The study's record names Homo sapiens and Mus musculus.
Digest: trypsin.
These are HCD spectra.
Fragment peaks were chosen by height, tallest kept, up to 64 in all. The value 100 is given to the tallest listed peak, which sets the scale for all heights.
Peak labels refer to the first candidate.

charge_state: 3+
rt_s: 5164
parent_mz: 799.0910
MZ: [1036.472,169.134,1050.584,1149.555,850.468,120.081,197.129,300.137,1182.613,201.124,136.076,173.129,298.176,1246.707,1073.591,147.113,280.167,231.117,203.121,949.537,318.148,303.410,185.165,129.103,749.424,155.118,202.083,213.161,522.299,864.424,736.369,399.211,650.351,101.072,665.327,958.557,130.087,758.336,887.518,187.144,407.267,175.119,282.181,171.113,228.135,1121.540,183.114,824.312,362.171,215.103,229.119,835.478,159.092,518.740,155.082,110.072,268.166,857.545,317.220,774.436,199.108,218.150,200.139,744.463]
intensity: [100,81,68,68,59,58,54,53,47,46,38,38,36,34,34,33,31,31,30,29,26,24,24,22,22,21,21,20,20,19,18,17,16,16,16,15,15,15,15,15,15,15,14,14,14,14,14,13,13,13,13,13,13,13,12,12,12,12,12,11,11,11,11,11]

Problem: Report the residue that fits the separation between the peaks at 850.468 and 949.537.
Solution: Peak-to-peak difference 99.069; matches valine (V), residue mass 99.068.

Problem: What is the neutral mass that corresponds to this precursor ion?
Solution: 2394.251 Da. Working: subtract the proton mass 1.00728 from the m/z, then multiply by 3.

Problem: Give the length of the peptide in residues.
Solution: Its length is 22 residues.

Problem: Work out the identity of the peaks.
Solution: 147.113 -> y1 +K, 407.267 -> y3 +FL, 650.351 -> y5 +QD, 749.424 -> y6 +V, 850.468 -> y7 +T, 949.537 -> y8 +V, 1050.584 -> y9 +T, 1246.707 -> y11 +PV, 213.161 -> b2 +VL, 665.327 -> b6, 736.369 -> b7 +A, 864.424 -> b8 +Q, 1036.472 -> b10 +GD, 518.740 -> b10^2, 1149.555 -> b11 +I, 129.103 -> y1-18, 130.087 -> y1-17, 185.165 -> a2, 280.167 -> internal PVT-18, 298.176 -> internal PVT, 101.072 -> imm. Q, 110.072 -> imm. H, 120.081 -> imm. F

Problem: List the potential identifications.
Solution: VLEAHDAQGDIPVTVTVQDFLK
Match confidence: 0.99
Next best: none close